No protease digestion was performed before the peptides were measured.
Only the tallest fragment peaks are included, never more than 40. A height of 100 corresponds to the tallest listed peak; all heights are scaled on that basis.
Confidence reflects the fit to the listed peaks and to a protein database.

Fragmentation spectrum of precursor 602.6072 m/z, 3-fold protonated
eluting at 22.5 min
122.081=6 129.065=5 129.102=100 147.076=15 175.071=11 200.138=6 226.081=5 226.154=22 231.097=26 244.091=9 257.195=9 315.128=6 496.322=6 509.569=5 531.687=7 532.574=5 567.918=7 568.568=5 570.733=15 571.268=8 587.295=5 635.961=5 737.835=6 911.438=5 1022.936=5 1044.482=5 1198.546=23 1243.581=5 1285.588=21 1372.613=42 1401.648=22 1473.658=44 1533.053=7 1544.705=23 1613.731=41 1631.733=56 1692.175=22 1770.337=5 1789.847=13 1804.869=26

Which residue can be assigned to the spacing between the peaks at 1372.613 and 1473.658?
The two peaks differ by 101.045; this matches threonine (T), residue mass 101.048.

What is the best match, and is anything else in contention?
SSSATSSGPPSEKKEDPD (99%)

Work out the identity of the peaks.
{"y2": 231.10, "y9": 1044.48, "y10++": 571.27, "y11": 1198.55, "y12": 1285.59, "y13": 1372.61, "y14": 1473.66, "y15": 1544.71, "y16": 1631.73, "b2": 175.07, "y16-H2O": 1613.73, "b3-H2O": 244.09, "b4-H2O": 315.13, "a2": 147.08, "int KK": 257.20}

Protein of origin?
Protein FAM210A (FAM210A, Q05B67), residues 97 to 114.

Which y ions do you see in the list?
y2, y9, y10, y11, y12, y13, y14, y15 and y16.

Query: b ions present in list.
b2.